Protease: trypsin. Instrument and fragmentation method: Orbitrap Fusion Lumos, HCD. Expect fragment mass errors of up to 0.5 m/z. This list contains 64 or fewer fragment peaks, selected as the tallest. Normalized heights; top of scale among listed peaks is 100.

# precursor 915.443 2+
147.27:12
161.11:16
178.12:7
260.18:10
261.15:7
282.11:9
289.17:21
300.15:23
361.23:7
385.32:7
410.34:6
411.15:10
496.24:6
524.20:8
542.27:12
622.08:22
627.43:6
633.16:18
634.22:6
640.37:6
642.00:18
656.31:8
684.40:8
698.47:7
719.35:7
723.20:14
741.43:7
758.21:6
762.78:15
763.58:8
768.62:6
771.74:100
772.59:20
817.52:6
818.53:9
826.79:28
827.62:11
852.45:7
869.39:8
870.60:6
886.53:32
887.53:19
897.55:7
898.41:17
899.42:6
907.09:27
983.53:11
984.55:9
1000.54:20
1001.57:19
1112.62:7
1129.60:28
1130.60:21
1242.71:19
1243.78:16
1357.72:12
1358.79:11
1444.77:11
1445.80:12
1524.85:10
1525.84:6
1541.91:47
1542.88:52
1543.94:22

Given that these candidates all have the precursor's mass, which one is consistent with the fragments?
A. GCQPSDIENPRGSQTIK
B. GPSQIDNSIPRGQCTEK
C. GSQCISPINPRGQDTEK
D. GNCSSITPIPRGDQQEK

Answer: A, GCQPSDIENPRGSQTIK.

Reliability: 99%
Annotation: 771.74 = y14++, 1542.88 = y14 isotope, 1541.91 = y14, 886.53 = y8, 1129.60 = y10, 622.08 = y11++, 289.17 = b3, 1130.60 = y10 isotope, 1000.54 = y9, 887.53 = y8 isotope, 1242.71 = y11, 161.11 = b2, 1243.78 = y11 isotope, 723.20 = y13++, 147.27 = y1, 1357.72 = y12, 1445.80 = y13 isotope, 1358.79 = y12 isotope, 1444.77 = y13, 983.53 = y9-NH3, 260.18 = y2, 1524.85 = y14-NH3, 684.40 = b7-NH3, 1112.62 = y10-NH3, 361.23 = y3, 1525.84 = y14-NH3 isotope